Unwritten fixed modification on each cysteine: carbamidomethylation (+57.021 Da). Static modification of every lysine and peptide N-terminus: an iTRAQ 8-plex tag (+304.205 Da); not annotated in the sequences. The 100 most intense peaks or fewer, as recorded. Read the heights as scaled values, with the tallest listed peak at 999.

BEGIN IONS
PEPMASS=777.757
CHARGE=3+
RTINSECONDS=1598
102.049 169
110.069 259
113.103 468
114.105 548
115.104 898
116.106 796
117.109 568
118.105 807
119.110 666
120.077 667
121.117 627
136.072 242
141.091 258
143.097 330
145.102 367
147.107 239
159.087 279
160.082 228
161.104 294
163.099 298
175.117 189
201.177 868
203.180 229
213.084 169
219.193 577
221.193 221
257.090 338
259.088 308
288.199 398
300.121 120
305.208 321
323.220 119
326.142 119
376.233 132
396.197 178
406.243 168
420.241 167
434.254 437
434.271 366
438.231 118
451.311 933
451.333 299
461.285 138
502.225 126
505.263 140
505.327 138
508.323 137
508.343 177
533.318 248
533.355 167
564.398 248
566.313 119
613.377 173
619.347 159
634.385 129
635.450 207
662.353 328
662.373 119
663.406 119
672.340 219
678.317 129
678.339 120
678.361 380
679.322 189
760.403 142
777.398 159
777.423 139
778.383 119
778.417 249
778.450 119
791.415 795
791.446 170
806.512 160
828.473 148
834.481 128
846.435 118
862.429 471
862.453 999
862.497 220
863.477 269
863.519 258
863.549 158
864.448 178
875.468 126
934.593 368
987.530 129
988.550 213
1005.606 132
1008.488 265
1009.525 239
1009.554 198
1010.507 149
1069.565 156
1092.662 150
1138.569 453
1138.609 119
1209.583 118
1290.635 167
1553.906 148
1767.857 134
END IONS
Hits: {"EVEEAFETSAAGGNAIK": 0.99}
Theoretical neutral mass: 2330.2215 Da; Matched intensity: 39%; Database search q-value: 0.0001; Source protein: Enoyl reductase (ER) domain-containing protein (Ahy_A05g022070, A0A445CZE9); Measured neutral mass: 2330.249 Da; Residues the ladder does not order: T8-S9, G13-N14
What each peak is: 451.31 -> y1+ | 564.40 -> y2+ | 635.45 -> y3+ | 806.51 -> y5+ | 863.52 -> y6+ | 1005.61 -> y8+ | 434.25 -> b1+ | 533.32 -> b2+ | 662.37 -> b3+ | 791.42 -> b4+ | 862.45 -> b5+ | 1009.53 -> b6+ | 1138.57 -> b7+ | 1767.86 -> b15+ | 505.33 -> a2+ | 634.39 -> a3+ | 113.10 -> tag reporter | 114.11 -> tag reporter | 115.10 -> tag reporter | 116.11 -> tag reporter | 117.11 -> tag reporter | 118.11 -> tag reporter | 119.11 -> tag reporter | 121.12 -> tag reporter

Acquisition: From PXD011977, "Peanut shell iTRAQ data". Sample organism: Arachis hypogaea. The sample: run type: fraction series; material: shell; extract: high-pH reversed-phase peptide fraction; itraq channels: mixed treatment conditions. The sample was digested using trypsin. Acquisition instrument: TripleTOF 5600.